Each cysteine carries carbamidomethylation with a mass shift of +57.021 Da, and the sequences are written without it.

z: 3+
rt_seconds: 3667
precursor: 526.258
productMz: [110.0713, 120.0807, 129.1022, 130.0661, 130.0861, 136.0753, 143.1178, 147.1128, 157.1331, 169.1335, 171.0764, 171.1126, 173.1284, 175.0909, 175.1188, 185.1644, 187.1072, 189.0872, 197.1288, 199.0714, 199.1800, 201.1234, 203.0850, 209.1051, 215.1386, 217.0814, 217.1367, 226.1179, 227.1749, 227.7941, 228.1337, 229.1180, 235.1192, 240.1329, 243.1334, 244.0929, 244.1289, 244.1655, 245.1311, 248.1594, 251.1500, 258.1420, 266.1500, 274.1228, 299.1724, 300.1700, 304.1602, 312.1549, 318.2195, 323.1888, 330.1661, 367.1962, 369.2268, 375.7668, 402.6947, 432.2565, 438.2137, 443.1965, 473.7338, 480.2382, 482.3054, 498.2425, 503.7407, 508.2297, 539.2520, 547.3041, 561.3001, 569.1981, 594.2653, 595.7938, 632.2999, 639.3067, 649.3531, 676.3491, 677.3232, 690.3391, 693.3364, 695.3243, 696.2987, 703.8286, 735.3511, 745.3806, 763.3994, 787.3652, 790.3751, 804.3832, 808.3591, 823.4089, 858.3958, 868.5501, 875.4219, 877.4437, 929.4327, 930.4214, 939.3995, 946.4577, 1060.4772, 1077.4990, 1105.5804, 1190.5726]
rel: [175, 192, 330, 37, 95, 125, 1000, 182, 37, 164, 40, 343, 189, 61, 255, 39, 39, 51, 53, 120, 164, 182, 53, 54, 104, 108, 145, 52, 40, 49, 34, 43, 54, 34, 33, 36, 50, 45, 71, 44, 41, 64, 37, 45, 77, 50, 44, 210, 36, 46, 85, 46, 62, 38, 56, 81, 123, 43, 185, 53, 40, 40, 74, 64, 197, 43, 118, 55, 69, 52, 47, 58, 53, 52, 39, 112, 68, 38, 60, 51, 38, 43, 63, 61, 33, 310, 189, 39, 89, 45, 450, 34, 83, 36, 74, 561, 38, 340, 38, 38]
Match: AVESLMAANEEKER
P(correct): 99%
Close rivals: n/a
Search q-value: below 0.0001 | Source protein: Liprin-beta-1 (Ppfibp1, Q8C8U0) | Taxon: Mus musculus | Observed mass: 1575.752 Da | Order not fixed by the main ion series: A1-V2
Matched peaks:
143.12,a2
171.11,b2
173.13,int SL-CO
175.09,int MA-CO
175.12,y1
189.09,int ES-CO
199.07,int ES-H2O
201.12,int SL
203.09,int MA
217.08,int ES
217.14,int LM-CO
229.12,int VE
240.13,int EK-H2O
244.09,int NE
245.13,int LM
258.14,int EK
274.12,int MAA
304.16,y2
312.15,int ESL-H2O
330.17,int ESL
402.69,y6²⁺
432.26,y3
438.21,y7²⁺
473.73,y8²⁺
539.25,y9²⁺
561.30,y4
595.79,y10²⁺
639.31,y11²⁺
690.34,y5
695.32,y12-NH3²⁺
703.83,y12²⁺
787.37,y6-NH3
804.38,y6
858.40,y7-NH3
875.42,y7
929.43,y8-NH3
946.46,y8
1060.48,y9-NH3
1077.50,y9
1190.57,y10

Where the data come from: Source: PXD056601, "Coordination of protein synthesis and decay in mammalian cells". The sample was taken from Mus musculus. The protease here was trypsin. Fragmentation: HCD; instrument: Orbitrap Exploris 480.